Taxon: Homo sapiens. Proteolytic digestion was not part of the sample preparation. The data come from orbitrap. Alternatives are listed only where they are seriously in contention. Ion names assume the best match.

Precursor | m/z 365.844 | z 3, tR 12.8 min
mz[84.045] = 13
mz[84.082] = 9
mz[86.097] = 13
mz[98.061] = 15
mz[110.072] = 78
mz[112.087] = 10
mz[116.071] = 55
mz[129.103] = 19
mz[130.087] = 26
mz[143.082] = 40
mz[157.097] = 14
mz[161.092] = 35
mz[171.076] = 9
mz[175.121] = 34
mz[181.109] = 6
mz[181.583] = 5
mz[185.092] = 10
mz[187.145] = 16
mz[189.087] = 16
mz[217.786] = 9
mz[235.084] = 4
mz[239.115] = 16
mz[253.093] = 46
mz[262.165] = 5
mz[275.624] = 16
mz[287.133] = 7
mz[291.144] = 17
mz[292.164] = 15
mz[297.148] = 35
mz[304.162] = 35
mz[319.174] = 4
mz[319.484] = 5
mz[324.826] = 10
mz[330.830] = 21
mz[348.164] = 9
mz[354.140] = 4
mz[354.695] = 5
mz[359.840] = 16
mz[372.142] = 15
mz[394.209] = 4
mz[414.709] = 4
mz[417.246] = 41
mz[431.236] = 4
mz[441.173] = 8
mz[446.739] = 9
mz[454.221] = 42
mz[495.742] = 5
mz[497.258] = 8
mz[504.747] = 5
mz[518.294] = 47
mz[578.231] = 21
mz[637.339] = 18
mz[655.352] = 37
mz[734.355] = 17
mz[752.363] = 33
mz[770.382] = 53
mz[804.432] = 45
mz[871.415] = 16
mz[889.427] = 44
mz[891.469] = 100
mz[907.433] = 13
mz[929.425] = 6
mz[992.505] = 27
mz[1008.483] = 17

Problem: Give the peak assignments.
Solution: y1 at 175.121, y2 at 304.162, y3 at 417.246, y4 at 518.294, y5 at 655.352, y6 at 770.382, y7 at 907.433, y7²⁺ at 454.221, y8 at 1008.483, y8²⁺ at 504.747, b2 at 189.087, b4 at 441.173, b5 at 578.231, y2-NH3 at 287.133, y5-H2O at 637.339, y5-H2O²⁺ at 319.174, y6-H2O at 752.363, y7-H2O at 889.427, y8-H2O²⁺ at 495.742, b2-H2O at 171.076, a2 at 161.092, parent-H2O³⁺ at 359.840, internal TH at 239.115, internal HD at 253.093, internal THD at 354.140, immonium E-H2O at 84.045, immonium L/I at 86.097, immonium H at 110.072, immonium R-NH3 at 112.087

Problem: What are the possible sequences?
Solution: STHDHTIER
Confidence: 99%

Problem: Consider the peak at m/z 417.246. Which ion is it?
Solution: For m/z 417.246, the assignment is y3: the last 3 residues (IER), charge 1+.